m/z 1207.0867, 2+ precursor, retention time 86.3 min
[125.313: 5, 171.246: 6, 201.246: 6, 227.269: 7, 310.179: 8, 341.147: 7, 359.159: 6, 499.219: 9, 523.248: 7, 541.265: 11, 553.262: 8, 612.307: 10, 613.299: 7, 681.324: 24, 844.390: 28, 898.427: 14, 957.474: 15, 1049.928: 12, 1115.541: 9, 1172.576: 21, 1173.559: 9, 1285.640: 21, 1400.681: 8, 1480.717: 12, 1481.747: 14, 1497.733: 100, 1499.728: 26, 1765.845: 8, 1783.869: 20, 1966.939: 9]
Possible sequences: {"GDSVASLGTQPDLGSALYQENYK": "very strong"}
PTMs: none
Formula: C104H161N27O39
Calculated monoisotopic mass: 2412.1445 Da
Backbone bonds with an ion: 12 of 22
Protein match: Methylcrotonoyl-CoA carboxylase beta chain, mitochondrial (MCCC2, Q9HCC0)
Precursor neutral mass: 2412.159 Da
Termini: one end was not made by the enzyme
Assigned peaks:
| m/z | ion |
|---|---|
| 310.179 | y2 |
| 341.147 | b4-H2O |
| 359.159 | b4 |
| 499.219 | b6-H2O |
| 541.265 | internal PDLGSA |
| 553.262 | y4 |
| 612.307 | b7-H2O |
| 681.324 | y5 |
| 844.390 | y6 |
| 898.427 | b10-H2O |
| 957.474 | y7 |
| 1115.541 | y9 |
| 1172.576 | y10 |
| 1285.640 | y11 |
| 1400.681 | y12 |
| 1480.717 | y13-NH3 |
| 1497.733 | y13 |
| 1765.845 | y16-H2O |
| 1783.869 | y16 |
| 1966.939 | y18-NH3 |

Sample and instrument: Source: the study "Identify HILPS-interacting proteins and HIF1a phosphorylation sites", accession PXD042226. Sample species: Homo sapiens. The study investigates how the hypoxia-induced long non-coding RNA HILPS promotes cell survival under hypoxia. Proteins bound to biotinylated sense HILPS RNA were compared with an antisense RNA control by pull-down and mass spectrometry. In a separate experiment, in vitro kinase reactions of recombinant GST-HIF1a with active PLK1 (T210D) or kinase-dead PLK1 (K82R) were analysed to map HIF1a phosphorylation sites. Experimental condition: material: RNA pull-down eluate; treatment: bait: biotinylated antisense HILPS RNA (control). For digestion, trypsin was used. MS instrument: Q Exactive | fragmentation: HCD.